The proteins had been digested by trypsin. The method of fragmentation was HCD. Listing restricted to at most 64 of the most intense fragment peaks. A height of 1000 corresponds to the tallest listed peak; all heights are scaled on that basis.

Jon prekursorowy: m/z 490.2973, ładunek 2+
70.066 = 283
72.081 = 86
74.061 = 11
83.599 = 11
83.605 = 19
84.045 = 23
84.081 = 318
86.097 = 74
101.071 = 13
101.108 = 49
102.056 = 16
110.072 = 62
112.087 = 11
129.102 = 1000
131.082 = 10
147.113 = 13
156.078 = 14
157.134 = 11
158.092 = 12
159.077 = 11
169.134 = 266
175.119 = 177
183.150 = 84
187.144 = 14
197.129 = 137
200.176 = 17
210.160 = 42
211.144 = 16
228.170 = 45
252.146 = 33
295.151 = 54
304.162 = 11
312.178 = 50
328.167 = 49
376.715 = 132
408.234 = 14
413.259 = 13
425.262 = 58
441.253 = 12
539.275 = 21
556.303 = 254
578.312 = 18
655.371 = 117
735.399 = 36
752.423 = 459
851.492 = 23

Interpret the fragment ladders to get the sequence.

The neutral mass calculated from the precursor m/z 490.2973 and charge 2+ is 978.580 Da.

y series, C-terminal end first, starting from the mass of water plus a proton (19.018):
y1 175.119: +156.101 = R
y2 312.178: +137.059 = H
y3 425.262: +113.084 = L/I
y4 556.303: +131.041 = M
y5 655.371: +99.068 = V
y6 752.423: +97.052 = P
y7 851.492: +99.069 = V
Beyond the last y ion, up to the whole peptide (MH+): 128.10 = K

The spectrum matches KVPVMIHR, whose calculated mass is 978.580 Da. Note that the steps do not separate L from I.

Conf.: firm
Peaks accounted for:
175.12  y1 +R
312.18  y2 +H
425.26  y3 +I
556.30  y4 +M
655.37  y5 +V
752.42  y6 +P
376.72  y6^2
851.49  y7 +V
228.17  b2 +KV
158.09  y1-NH3
295.15  y2-NH3
408.23  y3-NH3
539.28  y4-NH3
735.40  y6-NH3
210.16  b2-H2O
211.14  b2-NH3
101.11  a1
200.18  a2
169.13  VP-CO internal
197.13  VP internal
328.17  PVM internal
441.25  PVMI internal
578.31  PVMIH internal
70.07  imm. P
72.08  imm. V
84.08  imm. K-NH3
86.10  imm. L/I
110.07  imm. H
112.09  imm. R-NH3